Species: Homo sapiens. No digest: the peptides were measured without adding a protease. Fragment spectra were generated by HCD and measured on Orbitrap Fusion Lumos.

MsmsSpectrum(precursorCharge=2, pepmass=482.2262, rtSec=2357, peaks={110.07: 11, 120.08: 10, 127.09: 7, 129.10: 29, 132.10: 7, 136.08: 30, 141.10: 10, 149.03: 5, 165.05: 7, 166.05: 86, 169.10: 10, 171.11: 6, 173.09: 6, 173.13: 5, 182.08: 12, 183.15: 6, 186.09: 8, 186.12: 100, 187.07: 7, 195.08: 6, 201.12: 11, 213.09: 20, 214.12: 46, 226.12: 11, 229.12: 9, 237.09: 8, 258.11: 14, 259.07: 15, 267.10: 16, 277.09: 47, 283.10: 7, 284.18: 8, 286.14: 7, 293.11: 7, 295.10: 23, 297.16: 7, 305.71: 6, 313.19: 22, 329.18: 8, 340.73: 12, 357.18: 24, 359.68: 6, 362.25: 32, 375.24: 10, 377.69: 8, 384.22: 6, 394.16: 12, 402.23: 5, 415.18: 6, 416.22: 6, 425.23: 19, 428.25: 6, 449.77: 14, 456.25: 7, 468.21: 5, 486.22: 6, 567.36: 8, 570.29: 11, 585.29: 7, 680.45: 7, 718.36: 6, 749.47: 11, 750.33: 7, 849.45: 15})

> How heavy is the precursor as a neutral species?
With 1.00728 as the proton mass, (m/z − 1.00728) × 2 = 962.438 Da.

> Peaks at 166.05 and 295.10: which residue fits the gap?
Gap of 129.05 observed, consistent with residue mass 129.04 for glutamate (E).

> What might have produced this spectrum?
NVVAGEVEM[Oxidation] (prob. 0.99)

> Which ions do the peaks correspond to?
166.05 y1, 295.10 y2, 394.16 y3, 750.33 y7, 214.12 b2, 313.19 b3, 384.22 b4, 570.29 b6, 277.09 y2-H2O, 186.12 a2, 258.11 internal AGE, 286.14 internal GEV, 357.18 internal VAGE, 415.18 internal GEVE

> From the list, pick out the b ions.
b2, b3, b4 and b6.

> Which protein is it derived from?
Villin-1 (VIL1, P09327), residues 147 to 155.

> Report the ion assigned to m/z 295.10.
It is y2 at m/z 295.10: the last 2 residues (EM), charge 1+.